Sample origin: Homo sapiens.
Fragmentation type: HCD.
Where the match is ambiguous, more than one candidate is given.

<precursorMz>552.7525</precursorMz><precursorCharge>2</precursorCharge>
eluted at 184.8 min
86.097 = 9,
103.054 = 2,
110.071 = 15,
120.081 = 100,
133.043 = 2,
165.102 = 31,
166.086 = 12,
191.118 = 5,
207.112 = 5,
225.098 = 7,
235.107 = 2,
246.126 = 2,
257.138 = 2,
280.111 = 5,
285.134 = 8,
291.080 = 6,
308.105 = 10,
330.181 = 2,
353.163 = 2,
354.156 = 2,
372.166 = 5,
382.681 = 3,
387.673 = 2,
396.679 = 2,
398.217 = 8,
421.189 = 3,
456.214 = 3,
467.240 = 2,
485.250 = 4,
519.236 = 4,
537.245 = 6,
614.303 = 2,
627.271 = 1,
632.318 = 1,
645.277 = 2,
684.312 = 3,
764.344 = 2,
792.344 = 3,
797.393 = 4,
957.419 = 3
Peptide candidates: {"FC[+57.0215]LFHSFF": 0.99}
PTMs: carbamidomethylation on C2
Monoisotopic mass: 1103.4899 Da
Precursor error: +0.5 ppm
Intensity explained: 78%
Backbone bonds with an ion: 7 of 7
Protein match: Myb-binding protein 1A (MYBBP1A, Q9BQG0)
Protein positions: 478-485
Organism: Homo sapiens
Precursor neutral mass: 1103.490 Da
Explained peaks:
mz,ion
86.097,immonium L/I
110.071,immonium H
120.081,immonium F
133.043,immonium C(cam)
166.086,y1
207.112,internal SF-CO
225.098,internal HS
235.107,internal SF
257.138,internal FH-CO
280.111,a2
285.134,internal FH
308.105,b2
353.163,b5^2
354.156,internal FHS-H2O
372.166,internal FHS
387.673,b6-H2O^2
396.679,b6^2
398.217,internal LFH
421.189,b3
485.250,internal LFHS
519.236,y4-H2O
537.245,y4
684.312,y5
792.344,b6
797.393,y6
957.419,y7